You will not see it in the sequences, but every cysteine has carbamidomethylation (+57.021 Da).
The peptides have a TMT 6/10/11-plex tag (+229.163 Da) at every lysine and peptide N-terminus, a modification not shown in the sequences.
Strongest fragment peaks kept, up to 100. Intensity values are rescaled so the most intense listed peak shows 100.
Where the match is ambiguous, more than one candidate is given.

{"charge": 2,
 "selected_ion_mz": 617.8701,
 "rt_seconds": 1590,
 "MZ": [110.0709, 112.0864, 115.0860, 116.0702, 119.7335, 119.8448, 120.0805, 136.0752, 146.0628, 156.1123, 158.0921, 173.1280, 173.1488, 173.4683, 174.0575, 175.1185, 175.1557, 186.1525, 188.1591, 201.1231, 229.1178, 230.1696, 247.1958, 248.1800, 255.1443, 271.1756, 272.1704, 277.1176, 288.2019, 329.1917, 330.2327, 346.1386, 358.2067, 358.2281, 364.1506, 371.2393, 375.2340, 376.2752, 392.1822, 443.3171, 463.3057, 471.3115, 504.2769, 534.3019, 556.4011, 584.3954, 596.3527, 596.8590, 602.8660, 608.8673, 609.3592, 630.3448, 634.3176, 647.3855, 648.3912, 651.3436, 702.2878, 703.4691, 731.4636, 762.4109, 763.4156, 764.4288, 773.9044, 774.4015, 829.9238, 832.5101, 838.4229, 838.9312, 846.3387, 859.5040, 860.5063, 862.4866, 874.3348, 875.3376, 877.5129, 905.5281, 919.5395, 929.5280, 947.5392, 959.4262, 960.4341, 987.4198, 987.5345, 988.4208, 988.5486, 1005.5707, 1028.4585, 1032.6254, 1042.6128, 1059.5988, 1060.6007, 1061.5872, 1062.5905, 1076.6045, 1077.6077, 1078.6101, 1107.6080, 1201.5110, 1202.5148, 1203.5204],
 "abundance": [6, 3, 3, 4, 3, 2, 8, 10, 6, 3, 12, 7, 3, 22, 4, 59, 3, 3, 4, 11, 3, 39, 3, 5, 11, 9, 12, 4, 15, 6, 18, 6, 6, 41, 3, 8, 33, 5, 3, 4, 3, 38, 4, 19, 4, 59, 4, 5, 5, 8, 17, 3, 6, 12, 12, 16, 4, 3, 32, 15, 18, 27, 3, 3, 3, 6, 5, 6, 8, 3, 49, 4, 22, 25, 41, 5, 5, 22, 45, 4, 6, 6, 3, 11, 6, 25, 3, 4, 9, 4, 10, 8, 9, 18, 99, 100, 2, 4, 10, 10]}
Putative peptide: QLIFESIR [0.99]
Elemental formula: C54[13C]4H96N13[15N]O15
Monoisotopic mass: 1233.7284 Da
Precursor mass error: -2.2 ppm
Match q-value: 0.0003
Protein match: Uncharacterized protein (CTHT_0060540, G0SF23)
Position in protein: 531-538
Taxon: Chaetomium thermophilum
Precursor neutral mass: 1233.726 Da
Order not shown by the fragments: none
Assigned peaks:
112.09: R-NH3 immonium
120.08: F immonium
158.09: y1-NH3
173.13: internal SI-CO
175.12: y1
201.12: internal SI
230.17: intact tag
271.18: y2-NH3
277.12: internal FE
288.20: y2
330.23: a1
346.14: internal FES-H2O
358.21: y3-NH3
358.23: b1
364.15: internal FES
375.23: y3
443.32: a2
471.31: b2
504.28: y4
556.40: a3
584.40: b3
608.87: precursor-H2O 2+
609.36: precursor-NH3 2+
634.32: y5-NH3
651.34: y5
703.47: a4
731.46: b4
764.43: y6
832.51: a5
859.50: y7-H2O
860.51: b5
877.51: y7
919.54: a6
929.53: b6-H2O
947.54: b6
1042.61: b7-H2O

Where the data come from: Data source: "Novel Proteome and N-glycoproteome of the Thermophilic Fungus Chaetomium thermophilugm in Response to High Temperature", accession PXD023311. Species of origin: Thermochaetoides thermophila. Sample details: strain: CGMCC 3.17990; material: mycelium; medium: CCM medium; time: 3 days growth; temperature: 30, 50 and 55 °C mixed in one TMT set; fraction: 1. Proteolysis was carried out with trypsin. Run on Q Exactive Plus, fragmented with HCD.